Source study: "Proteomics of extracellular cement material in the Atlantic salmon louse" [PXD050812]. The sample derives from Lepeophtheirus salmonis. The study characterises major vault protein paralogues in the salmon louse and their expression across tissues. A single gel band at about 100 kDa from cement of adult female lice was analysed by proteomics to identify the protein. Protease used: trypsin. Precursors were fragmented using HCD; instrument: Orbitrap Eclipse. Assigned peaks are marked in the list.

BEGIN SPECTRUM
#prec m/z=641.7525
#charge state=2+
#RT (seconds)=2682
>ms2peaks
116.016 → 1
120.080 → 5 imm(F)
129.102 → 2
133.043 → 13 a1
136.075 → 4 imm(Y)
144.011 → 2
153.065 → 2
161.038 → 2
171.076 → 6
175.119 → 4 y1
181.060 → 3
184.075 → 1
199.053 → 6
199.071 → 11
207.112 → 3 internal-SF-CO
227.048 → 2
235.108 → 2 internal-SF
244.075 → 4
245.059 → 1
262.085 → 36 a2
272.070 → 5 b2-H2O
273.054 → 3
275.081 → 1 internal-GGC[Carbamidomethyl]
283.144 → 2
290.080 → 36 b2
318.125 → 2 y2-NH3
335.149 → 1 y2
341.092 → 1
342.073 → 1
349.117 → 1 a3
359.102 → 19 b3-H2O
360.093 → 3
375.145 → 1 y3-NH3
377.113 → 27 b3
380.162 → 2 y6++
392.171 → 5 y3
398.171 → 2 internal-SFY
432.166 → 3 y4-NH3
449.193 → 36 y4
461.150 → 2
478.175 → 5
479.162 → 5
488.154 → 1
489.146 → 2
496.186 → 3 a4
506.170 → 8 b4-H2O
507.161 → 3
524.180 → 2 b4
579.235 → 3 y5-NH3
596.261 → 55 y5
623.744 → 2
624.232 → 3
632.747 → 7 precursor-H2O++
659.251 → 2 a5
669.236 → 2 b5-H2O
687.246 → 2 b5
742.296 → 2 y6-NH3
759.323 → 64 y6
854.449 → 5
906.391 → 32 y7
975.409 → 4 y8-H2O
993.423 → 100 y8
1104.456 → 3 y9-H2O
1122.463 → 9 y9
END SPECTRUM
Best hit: C[Carbamidomethyl]ESFYFGGC[Carbamidomethyl]R
How sure: near certain, 99%
Competing matches: none
Modifications: carbamidomethylation on C1 and carbamidomethylation on C9 | Chemical formula: C55H75N15O17S2 | Monoisotopic mass: 1281.4907 Da | Cleavages seen: 9 of 9 | Order not shown by the fragments: none